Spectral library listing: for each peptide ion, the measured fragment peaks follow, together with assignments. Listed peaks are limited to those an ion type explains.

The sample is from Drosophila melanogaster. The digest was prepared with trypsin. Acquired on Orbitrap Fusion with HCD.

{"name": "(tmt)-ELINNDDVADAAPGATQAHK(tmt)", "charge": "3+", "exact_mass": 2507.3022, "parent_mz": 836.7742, "ms2": [[155.081, 10, "int(PG)"], [187.071, 6, "int(AD)"], [226.118, 13, "int(APG)"], [229.093, 4, "int(NN)"], [230.077, 5, "int(ND)"], [230.113, 5, "int(TQ)"], [230.170, 27, "cleaved tag"], [257.170, 6, "y2++"], [258.108, 6, "int(ADA)"], [286.139, 6, "int(DVA)"], [327.166, 6, "int(PGAT)"], [331.217, 5, "a1"], [344.119, 4, "int(NND)"], [345.103, 8, "int(NDD)"], [348.204, 4, "y4-NH3++"], [359.212, 23, "b1"], [376.275, 46, "y1"], [407.240, 7, "y5++"], [442.760, 4, "y6++"], [444.301, 6, "a2"], [455.224, 5, "int(PGATQ)"], [459.146, 14, "int(NNDD)"], [471.271, 5, "y7++"], [472.296, 46, "b2"], [510.792, 5, "y8-H2O++"], [513.333, 60, "y2"], [519.797, 36, "y8++"], [526.261, 6, "int(PGATQA)"], [555.316, 4, "y9++"], [557.385, 6, "a3"], [584.371, 39, "y3"], [585.379, 87, "b3"], [695.400, 6, "y4-NH3"], [699.422, 34, "b4"], [712.429, 12, "y4"], [884.514, 6, "y6"], [928.492, 20, "b6"], [941.535, 14, "y7"], [1020.577, 6, "y8-H2O"], [1026.493, 12, "b7-NH3"], [1038.587, 69, "y8"], [1043.519, 100, "b7"], [1109.624, 7, "y9"], [1142.587, 13, "b8"], [1180.661, 4, "y10"], [1213.623, 5, "b9"], [1328.650, 17, "b10"], [1399.687, 9, "b11"], [1470.724, 5, "b12"], [1471.728, 6, "b12 iso1"]]}
Estimated probability: 99%

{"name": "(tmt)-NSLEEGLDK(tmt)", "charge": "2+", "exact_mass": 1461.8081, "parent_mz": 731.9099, "ms2": [[230.170, 100, "cleaved tag"], [316.217, 12, "a1"], [344.212, 42, "b1"], [376.274, 60, "y1"], [403.249, 9, "a2"], [431.244, 20, "b2"], [491.301, 12, "y2"], [516.333, 8, "a3"], [544.328, 16, "b3"], [604.385, 5, "y3"], [645.375, 5, "a4"], [661.406, 22, "y4"], [673.370, 24, "b4"], [722.904, 7, "precursor-H2O++"], [723.396, 10, "precursor-NH3++"], [774.418, 6, "a5"], [790.449, 14, "y5"], [802.412, 18, "b5"], [859.434, 14, "b6"], [919.492, 12, "y6"], [944.523, 4, "a7"], [972.517, 9, "b7"], [1032.575, 7, "y7"], [1087.544, 24, "b8"], [1119.606, 11, "y8"]]}
Estimated probability: 99%